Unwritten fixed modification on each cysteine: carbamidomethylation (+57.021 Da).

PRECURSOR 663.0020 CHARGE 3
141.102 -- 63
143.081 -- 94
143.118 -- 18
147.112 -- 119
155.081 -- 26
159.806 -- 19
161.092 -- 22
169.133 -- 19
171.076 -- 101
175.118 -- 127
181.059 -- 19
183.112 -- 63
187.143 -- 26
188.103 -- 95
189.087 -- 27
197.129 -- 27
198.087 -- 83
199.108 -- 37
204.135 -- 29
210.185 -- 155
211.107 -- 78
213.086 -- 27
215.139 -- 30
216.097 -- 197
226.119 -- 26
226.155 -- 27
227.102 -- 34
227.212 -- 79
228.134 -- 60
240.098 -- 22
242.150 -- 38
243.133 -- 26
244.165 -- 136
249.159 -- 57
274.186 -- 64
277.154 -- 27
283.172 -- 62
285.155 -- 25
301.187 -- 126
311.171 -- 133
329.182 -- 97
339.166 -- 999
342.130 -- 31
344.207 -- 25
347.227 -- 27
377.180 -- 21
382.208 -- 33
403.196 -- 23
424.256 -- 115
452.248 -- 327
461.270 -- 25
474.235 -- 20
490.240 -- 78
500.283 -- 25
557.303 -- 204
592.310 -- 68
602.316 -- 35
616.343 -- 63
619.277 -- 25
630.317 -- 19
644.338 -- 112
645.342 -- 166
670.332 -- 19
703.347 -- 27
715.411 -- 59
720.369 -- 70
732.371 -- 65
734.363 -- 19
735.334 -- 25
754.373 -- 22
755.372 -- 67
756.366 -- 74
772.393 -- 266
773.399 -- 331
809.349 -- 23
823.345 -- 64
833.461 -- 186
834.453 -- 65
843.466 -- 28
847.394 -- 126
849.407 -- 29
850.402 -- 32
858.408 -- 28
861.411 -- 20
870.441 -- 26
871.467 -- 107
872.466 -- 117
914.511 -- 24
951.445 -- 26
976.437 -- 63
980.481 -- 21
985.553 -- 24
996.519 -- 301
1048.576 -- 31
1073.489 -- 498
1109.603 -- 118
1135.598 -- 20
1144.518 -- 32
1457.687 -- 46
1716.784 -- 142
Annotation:
* 141.102 = b3-H2O^2
* 175.118 = y1
* 490.240 = y3
* 616.343 = b6
* 619.277 = y4
* 715.411 = b7
* 732.371 = y5
* 843.466 = b8
* 847.394 = y6
* 914.511 = b9
* 976.437 = y7
* 1073.489 = y8
* 1144.518 = y9
Possible peptides:
#1 IKGYPGVQAPEDLEWER	99%
Modified residues: none; Elemental formula: C90H135N23O28; Monoisotopic mass: 1985.9847 Da; Precursor error: -0.3 ppm; Taxon: Homo sapiens; Neutral mass: 1985.984 Da; Order not fixed by the main ion series: I1-G6, W15-E16

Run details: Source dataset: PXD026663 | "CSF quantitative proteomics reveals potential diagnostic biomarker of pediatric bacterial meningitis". Species: Homo sapiens. Sample conditions: material: cerebrospinal fluid. The sample was digested using trypsin. Spectrometer: Q Exactive. Fragment peaks have been charge-reduced to 1+ wherever their charge could be determined.